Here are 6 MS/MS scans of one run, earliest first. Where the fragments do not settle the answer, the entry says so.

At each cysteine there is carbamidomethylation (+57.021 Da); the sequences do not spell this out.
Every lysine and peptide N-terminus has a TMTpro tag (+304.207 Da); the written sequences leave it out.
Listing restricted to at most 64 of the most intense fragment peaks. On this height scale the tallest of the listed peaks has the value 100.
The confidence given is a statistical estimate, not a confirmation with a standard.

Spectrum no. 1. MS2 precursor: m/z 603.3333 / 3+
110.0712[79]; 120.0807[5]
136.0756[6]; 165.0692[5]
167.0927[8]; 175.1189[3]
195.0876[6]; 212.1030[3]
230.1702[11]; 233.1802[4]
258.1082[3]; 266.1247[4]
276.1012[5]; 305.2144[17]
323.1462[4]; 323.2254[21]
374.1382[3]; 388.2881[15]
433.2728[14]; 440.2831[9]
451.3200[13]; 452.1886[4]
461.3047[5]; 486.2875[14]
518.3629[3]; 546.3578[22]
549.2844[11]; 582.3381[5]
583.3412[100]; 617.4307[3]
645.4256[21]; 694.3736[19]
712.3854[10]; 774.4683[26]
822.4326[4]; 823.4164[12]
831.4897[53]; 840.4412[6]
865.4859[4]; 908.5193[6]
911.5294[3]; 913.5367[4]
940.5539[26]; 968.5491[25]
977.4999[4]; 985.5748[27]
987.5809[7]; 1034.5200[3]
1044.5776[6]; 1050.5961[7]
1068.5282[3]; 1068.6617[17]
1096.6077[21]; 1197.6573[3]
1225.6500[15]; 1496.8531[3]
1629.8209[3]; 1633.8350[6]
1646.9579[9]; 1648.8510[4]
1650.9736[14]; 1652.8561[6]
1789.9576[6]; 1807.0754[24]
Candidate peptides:
#1 QLVEEKM[Oxidation]ER plus a sodium ion in place of a proton (+21.982 Da), site not determined (low, 40%)
Peaks accounted for: 774.4683 -> b4, 546.3578 -> b2, 645.4256 -> b3, 305.2144 -> cleaved tag, 433.2728 -> b1, 865.4859 -> y4-H2O, 617.4307 -> a3, 1034.5200 -> y5, 518.3629 -> a2, 175.1189 -> y1

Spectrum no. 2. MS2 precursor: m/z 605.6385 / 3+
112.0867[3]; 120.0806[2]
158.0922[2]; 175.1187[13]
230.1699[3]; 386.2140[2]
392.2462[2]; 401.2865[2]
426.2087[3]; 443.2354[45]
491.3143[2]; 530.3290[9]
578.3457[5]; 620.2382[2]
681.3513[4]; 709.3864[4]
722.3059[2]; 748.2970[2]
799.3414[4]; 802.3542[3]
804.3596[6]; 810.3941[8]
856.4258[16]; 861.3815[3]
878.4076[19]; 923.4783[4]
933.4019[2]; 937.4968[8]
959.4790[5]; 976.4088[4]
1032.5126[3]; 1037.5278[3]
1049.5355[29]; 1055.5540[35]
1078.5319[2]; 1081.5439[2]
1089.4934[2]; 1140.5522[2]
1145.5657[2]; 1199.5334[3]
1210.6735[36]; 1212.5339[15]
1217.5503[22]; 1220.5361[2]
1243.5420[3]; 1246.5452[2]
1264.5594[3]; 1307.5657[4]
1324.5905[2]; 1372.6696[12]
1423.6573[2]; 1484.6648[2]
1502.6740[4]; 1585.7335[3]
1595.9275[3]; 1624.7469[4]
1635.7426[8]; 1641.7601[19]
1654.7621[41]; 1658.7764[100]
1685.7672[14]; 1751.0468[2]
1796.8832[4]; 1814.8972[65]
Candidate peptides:
#1 SVSMLDLQGDGPGGR and a sodium ion in place of a proton (+21.982 Da), position not fixed by the fragments (fairly high, 90%)
Peaks accounted for: 1814.8972 -> parent, 443.2354 -> y5, 856.4258 -> y9, 175.1187 -> y1, 1372.6696 -> b10, 959.4790 -> b6, 578.3457 -> b3, 709.3864 -> b4, 1307.5657 -> y13-NH3, 976.4088 -> y10-NH3, 426.2087 -> y5-NH3, 112.0867 -> immonium R-NH3, 1089.4934 -> y11-NH3, 386.2140 -> y4, 158.0922 -> y1-NH3, 1423.6573 -> y14, 392.2462 -> b1, 491.3143 -> b2, 1324.5905 -> y13, 1220.5361 -> y12-NH3

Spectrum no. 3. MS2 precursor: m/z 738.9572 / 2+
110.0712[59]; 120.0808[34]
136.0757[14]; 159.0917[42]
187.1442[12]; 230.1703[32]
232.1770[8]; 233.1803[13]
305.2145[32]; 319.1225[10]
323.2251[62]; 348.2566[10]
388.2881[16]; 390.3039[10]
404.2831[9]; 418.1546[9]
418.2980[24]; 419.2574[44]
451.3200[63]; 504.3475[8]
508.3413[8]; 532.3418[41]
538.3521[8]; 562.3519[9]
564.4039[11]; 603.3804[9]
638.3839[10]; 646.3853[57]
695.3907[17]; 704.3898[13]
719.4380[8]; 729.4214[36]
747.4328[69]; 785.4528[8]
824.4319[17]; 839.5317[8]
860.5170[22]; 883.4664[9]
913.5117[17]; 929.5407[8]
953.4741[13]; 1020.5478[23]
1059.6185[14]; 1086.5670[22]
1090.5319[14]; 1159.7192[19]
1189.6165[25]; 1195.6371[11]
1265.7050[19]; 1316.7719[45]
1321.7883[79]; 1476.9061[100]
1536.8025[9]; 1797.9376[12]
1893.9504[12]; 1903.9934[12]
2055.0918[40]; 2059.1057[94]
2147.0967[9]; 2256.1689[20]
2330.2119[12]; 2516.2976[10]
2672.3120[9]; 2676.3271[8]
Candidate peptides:
#1 LGYFQLK (low, 45%)
Peaks accounted for: 1476.9061 -> parent, 451.3200 -> y1, 120.0808 -> immonium F, 305.2145 -> cleaved tag, 418.2980 -> b1, 913.5117 -> b5, 136.0757 -> immonium Y, 1059.6185 -> y6, 564.4039 -> y2, 638.3839 -> b3, 390.3039 -> a1, 839.5317 -> y4, 785.4528 -> b4

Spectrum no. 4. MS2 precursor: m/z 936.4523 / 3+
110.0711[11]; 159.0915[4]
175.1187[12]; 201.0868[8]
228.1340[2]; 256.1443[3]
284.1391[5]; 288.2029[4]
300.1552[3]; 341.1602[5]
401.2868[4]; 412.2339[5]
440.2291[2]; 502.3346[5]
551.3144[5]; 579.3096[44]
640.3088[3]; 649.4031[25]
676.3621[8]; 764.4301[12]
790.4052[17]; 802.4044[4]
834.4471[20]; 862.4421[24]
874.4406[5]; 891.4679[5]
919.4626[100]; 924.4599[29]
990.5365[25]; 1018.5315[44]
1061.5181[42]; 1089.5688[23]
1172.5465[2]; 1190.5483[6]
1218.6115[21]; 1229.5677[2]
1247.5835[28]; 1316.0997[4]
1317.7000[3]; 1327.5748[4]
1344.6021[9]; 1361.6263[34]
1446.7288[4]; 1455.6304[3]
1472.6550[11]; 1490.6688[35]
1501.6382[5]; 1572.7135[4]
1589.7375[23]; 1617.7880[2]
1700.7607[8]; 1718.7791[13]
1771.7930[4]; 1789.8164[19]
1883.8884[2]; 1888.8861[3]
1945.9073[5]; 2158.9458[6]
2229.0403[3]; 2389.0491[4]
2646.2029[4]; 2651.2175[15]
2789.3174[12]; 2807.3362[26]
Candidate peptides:
#1 Q[Ammonia-loss]YPWGVAEVENGEHCDFTILR (medium, 75%)
Peaks accounted for: 919.4626 -> b5, 579.3096 -> b2, 1018.5315 -> b6, 1061.5181 -> y8, 1490.6688 -> y12, 1361.6263 -> y11, 924.4599 -> y7, 1247.5835 -> y10, 2807.3362 -> parent, 649.4031 -> y5, 990.5365 -> a6, 862.4421 -> b4, 1089.5688 -> b7, 1589.7375 -> y13, 1218.6115 -> b8, 834.4471 -> a4, 1789.8164 -> y15, 1718.7791 -> y14, 175.1187 -> y1, 764.4301 -> y6, 110.0711 -> immonium H, 1472.6550 -> y12-H2O, 1344.6021 -> y11-NH3, 676.3621 -> b3, 1700.7607 -> y14-H2O, 201.0868 -> int(AE), 2158.9458 -> b16, 341.1602 -> int(PWG), 551.3144 -> a2, 1945.9073 -> y17, 891.4679 -> a5, 502.3346 -> y4, 284.1391 -> int(PW), 288.2029 -> y2, 2389.0491 -> b18-H2O, 1771.7930 -> y15-H2O, 1572.7135 -> y13-NH3, 159.0915 -> immonium W, 401.2868 -> y3, 1446.7288 -> b10, 640.3088 -> int(PWGVAE), 256.1443 -> int(PW-CO), 300.1552 -> int(VAE), 1888.8861 -> y16, 2229.0403 -> y19, 1172.5465 -> y9-H2O, 1883.8884 -> b14, 1229.5677 -> y10-H2O, 440.2291 -> int(PWGV), 1617.7880 -> b12, 228.1340 -> int(GVA)

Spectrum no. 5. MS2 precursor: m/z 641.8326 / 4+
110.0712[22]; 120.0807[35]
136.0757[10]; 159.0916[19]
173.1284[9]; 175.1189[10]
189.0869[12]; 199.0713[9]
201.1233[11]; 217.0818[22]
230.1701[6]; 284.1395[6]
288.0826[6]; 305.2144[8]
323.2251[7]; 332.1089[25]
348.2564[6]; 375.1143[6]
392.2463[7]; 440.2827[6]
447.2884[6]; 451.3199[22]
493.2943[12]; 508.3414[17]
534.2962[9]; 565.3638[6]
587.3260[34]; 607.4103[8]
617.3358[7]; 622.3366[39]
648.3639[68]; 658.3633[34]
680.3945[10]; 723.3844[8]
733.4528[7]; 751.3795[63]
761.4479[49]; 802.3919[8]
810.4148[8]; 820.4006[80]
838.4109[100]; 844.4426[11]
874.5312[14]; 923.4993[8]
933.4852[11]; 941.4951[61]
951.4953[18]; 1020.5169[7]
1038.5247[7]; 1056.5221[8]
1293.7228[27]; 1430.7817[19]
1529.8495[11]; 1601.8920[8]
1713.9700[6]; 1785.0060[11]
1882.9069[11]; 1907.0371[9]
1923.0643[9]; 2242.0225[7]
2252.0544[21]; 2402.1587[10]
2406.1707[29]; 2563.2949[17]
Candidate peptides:
#1 AASNIIFSN[Deamidated]GDLDPWAGGGIQR (fairly high, 90%)
Modifications: deamidation on N9
Order taken from the database: A1-A2, S3-N4, F7-L12, G17-Q21
Peaks accounted for: 648.3639 -> b4, 941.4951 -> y9, 761.4479 -> b5, 120.0807 -> immonium F, 658.3633 -> y7, 587.3260 -> y6, 159.0916 -> immonium W, 874.5312 -> b6, 844.4426 -> y8, 175.1189 -> y1, 305.2144 -> cleaved tag, 1056.5221 -> y10, 733.4528 -> a5, 288.0826 -> int(N[Deamidated]GD), 348.2564 -> a1, 447.2884 -> b2, 375.1143 -> int(SN[Deamidated]GD)

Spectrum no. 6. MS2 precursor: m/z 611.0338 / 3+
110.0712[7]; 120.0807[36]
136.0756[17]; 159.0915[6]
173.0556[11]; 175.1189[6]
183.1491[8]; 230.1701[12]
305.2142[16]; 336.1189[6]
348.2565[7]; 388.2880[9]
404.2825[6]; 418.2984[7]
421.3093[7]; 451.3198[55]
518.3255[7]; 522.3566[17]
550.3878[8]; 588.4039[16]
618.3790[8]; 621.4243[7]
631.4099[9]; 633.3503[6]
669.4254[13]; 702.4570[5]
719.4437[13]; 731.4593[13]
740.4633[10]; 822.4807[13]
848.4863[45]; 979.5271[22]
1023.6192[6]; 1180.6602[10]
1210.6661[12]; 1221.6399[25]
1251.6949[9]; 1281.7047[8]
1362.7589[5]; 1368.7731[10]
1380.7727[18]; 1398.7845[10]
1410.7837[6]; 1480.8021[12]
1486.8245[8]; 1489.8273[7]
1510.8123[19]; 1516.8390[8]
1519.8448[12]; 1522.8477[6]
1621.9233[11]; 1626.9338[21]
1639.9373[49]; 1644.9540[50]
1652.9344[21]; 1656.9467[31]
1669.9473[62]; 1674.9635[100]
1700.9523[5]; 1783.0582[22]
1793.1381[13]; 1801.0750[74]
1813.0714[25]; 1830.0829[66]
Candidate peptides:
#1 VNLLSVLEAVK with a calcium ion in place of two protons (+37.947 Da) (unlocalised) (low, 40%)
Peaks accounted for: 451.3198 -> y1, 1380.7727 -> b10, 305.2142 -> cleaved tag, 1210.6661 -> b8, 631.4099 -> b3, 1281.7047 -> b9, 550.3878 -> y2, 518.3255 -> b2, 621.4243 -> y3, 404.2825 -> b1, 1410.7837 -> y10-NH3, 1362.7589 -> b10-H2O

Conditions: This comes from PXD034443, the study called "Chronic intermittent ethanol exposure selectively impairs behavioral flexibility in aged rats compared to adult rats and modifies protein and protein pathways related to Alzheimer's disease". Species: Rattus norvegicus. Young adult (8 weeks) and aged (70 weeks) rats received ethanol or water by gavage every other day ten times, then were tested for spatial memory and behavioral flexibility. Hippocampal proteomes and phosphoproteomes were compared between ethanol- and water-treated rats within each age group using TMTpro multiplexing, with one plex per age group fractionated into many runs. Conditions of this sample: material: hippocampus; time: young adult (8 weeks old at start); tmt mix: ethanol gavage and water gavage rats; fraction: 24. The peptides result from digestion with trypsin. Instrument used: Q Exactive HF.